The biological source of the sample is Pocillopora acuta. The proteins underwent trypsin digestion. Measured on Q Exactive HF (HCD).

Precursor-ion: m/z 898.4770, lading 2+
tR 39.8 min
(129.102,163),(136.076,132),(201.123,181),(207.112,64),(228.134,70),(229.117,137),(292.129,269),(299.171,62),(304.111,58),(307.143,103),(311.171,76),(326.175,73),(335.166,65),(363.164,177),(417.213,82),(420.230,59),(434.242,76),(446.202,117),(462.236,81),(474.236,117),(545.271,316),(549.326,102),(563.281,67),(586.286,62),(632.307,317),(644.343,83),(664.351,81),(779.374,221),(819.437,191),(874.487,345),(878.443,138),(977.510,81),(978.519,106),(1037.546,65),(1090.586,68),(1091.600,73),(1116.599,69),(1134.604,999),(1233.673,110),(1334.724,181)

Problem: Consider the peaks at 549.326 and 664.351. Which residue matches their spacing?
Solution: A difference of 115.025 is observed; it matches aspartate (D), residue mass 115.027.

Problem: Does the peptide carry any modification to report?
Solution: No, none.

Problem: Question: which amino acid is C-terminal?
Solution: Residue: lysine (K).

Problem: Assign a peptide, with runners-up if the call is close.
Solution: AYGAVTVPYPIDTLTSK
Estimated confidence: 99%

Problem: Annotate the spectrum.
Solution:
549.326  y5
664.351  y6
874.487  y8
1037.546  y9
1134.604  y10
1233.673  y11
1334.724  y12
292.129  b3
363.164  b4
462.236  b5
563.281  b6
129.102  y1-H2O
1116.599  y10-H2O
545.271  b6-H2O
644.343  b7-H2O
207.112  a2
434.242  a5
201.123  internal VT
228.134  internal GAV
586.286  internal PYPID
136.076  imm(Y)
Looks chimeric with: VESGDSELVVFPDLC[+57.0215]K, charge 2, m/z 897.43; its peaks: b2 229.117, y2 307.143, y3 420.230, y5 632.307, y6 779.374, y7 878.443, y8 977.510